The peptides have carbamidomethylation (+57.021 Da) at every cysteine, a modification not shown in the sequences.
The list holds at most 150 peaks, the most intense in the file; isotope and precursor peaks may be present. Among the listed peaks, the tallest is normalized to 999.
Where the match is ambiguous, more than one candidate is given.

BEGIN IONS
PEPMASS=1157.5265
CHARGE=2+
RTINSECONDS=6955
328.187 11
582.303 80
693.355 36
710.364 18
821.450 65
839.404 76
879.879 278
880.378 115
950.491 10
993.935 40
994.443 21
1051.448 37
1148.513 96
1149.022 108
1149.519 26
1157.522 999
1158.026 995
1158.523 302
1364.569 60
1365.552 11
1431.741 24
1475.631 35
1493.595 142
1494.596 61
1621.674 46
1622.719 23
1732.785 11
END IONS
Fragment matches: 1157.522 = prec++, 1158.026 = prec++ iso1, 1158.523 = prec++ iso2, 879.879 = y13++, 1493.595 = y11, 880.378 = y13++ iso1, 1149.022 = prec-H2O++ iso1, 1148.513 = prec-H2O++, 582.303 = y4, 839.404 = y6, 821.450 = b7, 1494.596 = y11 iso1, 993.935 = y15++, 1051.448 = y16++, 693.355 = b6, 1149.519 = prec-H2O++ iso2, 994.443 = y15++ iso1, 710.364 = y5, 328.187 = b3, 950.491 = b8
Suggested sequence: LVDIDHKESYCDEQPFYR
Conf.: 0.99
Modified residues: only the fixed ones; Theoretical neutral mass: 2313.0372 Da; Intensity explained: 94%; Backbone bonds with an ion: 9 of 17; Source protein: tRNA uridine(34) hydroxylase (trhO, Q88M17); Species: Pseudomonas putida

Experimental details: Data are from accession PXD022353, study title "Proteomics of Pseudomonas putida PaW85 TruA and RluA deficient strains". The sample material stems from Pseudomonas putida KT2440. Sample details: strain: PaW85 (KT2440 isogenic); material: whole cells; genotype: wild type; medium: M9 glucose + casamino acids; time: mid-log phase. Digestion was done with trypsin. The instrument was LTQ Orbitrap XL.